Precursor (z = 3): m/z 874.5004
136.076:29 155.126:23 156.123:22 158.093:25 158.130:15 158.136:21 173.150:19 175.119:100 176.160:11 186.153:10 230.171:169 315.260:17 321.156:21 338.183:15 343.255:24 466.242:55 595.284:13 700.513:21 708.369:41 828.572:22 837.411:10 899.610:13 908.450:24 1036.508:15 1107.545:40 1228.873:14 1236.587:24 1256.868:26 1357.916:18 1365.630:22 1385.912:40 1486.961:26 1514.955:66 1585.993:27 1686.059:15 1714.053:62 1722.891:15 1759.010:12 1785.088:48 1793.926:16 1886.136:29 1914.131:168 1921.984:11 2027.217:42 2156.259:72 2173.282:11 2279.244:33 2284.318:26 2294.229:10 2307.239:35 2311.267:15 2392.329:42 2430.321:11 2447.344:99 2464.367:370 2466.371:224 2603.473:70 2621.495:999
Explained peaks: y1 +R 175.119; y2 +Y 338.183; y3 +Q 466.242; y4 +E 595.284; y5 +I 708.369; y6 +E 837.411; y7 +A 908.450; y8 +Q 1036.508; y9 +A 1107.545; y10 +E 1236.587; y11 +E 1365.630; y12 +K(tmt) 1722.891; y13 +A 1793.926; y14 +Q 1921.984; y15 +K(tmt) 2279.244; b1 +(tmt)-L 343.255; b2 +K(tmt) 700.513; b3 +Q 828.572; b4 +A 899.610; b5 +K(tmt) 1256.868; b6 +E 1385.912; b7 +E 1514.955; b8 +A 1585.993; b9 +Q 1714.053; b10 +A 1785.088; b11 +E 1914.131; b12 +I 2027.217; b13 +E 2156.259; b14 +Q 2284.318; y1-17 158.093; y2-17 321.156; a1 315.260; a5 1228.873; a6 1357.916; a7 1486.961; a9 1686.059; a11 1886.136; parent 2621.495; imm. Y 136.076; tag ion 230.171
Peptide call: (tmt)-LK(tmt)QAK(tmt)EEAQAEIEQYR (near certain, 99%)
Modified residues: a TMT 6/10/11-plex tag on the N-terminus, a TMT 6/10/11-plex tag on K2 and a TMT 6/10/11-plex tag on K5 | Elemental formula: C107[13C]12H196N27[15N]3O35 | Share of listed intensity explained: 71% | Backbone bonds with an ion: 15 of 15 | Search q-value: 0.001 | Taxon: Homo sapiens | Neutral mass: 2620.479 Da

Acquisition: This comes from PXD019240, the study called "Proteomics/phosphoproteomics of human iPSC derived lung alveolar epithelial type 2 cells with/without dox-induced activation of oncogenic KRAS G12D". The origin of the sample is Homo sapiens. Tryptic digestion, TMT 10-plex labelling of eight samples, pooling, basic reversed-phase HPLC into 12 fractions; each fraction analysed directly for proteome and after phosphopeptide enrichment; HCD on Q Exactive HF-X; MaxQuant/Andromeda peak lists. Conditions of this sample: strain: iPSC line with NKX2-1 GFP and SFTPC tdTomato reporters; material: iPSC-derived alveolar epithelial type 2 cells; genotype: doxycycline-inducible KRAS G12D in AAVS1; extract: whole proteome; tmt mix: doxycycline vs vehicle. Peptides were produced with trypsin as the protease. MS used: Q Exactive HF-X. Fragments with a clear isotope pattern were recalculated as singly charged ions.